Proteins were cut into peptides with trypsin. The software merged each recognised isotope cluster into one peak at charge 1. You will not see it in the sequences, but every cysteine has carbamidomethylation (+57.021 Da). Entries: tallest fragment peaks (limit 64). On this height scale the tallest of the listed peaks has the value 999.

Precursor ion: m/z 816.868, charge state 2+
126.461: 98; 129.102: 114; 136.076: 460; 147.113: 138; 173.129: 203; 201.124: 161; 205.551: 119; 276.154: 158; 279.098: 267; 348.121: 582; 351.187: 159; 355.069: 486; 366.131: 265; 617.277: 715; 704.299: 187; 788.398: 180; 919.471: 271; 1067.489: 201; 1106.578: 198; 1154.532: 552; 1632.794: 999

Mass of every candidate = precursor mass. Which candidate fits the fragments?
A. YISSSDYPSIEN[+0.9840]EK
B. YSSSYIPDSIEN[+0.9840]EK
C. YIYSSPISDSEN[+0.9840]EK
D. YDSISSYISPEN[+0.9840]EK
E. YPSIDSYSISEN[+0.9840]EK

Select D (YDSISSYISPEN[+0.9840]EK). Matched b and y fragment ions: 2 for A, 2 for B, 2 for C, 8 for D and 2 for E.

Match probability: 0.98
Fragment annotation:
129.102: y1-H2O
136.076: imm. Y
147.113: y1
173.129: int SI-CO
201.124: int SI
276.154: y2
279.098: b2
348.121: b3-H2O
366.131: b3
617.277: y5
704.299: y6
1067.489: y9
1154.532: y10